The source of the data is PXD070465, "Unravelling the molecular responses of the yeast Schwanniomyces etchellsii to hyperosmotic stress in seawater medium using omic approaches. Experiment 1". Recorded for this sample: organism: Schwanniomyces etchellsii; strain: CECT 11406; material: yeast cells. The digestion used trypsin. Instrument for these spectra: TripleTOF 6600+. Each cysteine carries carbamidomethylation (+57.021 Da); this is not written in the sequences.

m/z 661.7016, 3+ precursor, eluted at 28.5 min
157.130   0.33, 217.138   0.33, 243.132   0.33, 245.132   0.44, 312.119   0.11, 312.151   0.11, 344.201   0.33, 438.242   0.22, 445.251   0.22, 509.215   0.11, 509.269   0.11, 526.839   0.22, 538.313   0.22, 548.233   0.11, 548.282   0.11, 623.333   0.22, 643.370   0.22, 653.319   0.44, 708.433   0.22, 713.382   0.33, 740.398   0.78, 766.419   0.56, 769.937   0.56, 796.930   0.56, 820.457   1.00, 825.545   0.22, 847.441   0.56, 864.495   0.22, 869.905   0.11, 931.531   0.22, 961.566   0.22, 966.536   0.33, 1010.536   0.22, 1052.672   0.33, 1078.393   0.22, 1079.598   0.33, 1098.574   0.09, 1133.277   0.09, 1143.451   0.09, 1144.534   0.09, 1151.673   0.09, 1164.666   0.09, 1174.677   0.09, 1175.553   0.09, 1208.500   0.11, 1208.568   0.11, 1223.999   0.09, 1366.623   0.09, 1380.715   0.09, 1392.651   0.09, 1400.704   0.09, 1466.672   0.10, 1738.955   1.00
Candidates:
- MLVTLDEELNPIKVNVR (prob. 90%)
Mods: none; Elemental formula: C87H151N23O27S; Calculated mass: 1982.0870 Da; Precursor neutral mass: 1982.083 Da; Order not fixed by the main ion series: M1-L2, D6-E8, L9-N10, P11-R17
Peaks accounted for: 825.545 [y7]; 1052.672 [y9]; 526.839 [y9(2+)]; 713.382 [y12(2+)]; 769.937 [y13(2+)]; 820.457 [y14(2+)]; 1738.955 [y15]; 245.132 [b2]; 344.201 [b3]; 445.251 [b4]; 1164.666 [y10-NH3]; 740.398 [b13-NH3(2+)]; 217.138 [a2]